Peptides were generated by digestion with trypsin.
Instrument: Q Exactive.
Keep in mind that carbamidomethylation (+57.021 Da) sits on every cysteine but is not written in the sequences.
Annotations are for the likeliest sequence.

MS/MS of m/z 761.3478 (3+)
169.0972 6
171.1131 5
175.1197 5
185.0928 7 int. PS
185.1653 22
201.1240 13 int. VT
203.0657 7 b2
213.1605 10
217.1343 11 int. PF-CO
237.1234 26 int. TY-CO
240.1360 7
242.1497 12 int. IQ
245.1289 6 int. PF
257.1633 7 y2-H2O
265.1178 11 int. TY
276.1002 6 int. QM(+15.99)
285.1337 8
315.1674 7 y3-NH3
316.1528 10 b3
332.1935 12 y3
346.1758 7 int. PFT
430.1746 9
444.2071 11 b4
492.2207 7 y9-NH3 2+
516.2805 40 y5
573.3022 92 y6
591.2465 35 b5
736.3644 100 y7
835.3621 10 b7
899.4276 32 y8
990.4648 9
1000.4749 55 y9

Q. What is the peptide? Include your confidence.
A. SDIQM(+15.99)PFTCSVTYYGPSGQK (prob. 99%)

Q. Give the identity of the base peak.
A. The signal at m/z 736.3644 corresponds to y7, namely the last 7 residues (YGPSGQK), charge 1+.

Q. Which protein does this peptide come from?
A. CD166 antigen (Alcam, Q61490), residues 212 to 231.

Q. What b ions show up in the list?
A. b2, b3, b4, b5 and b7.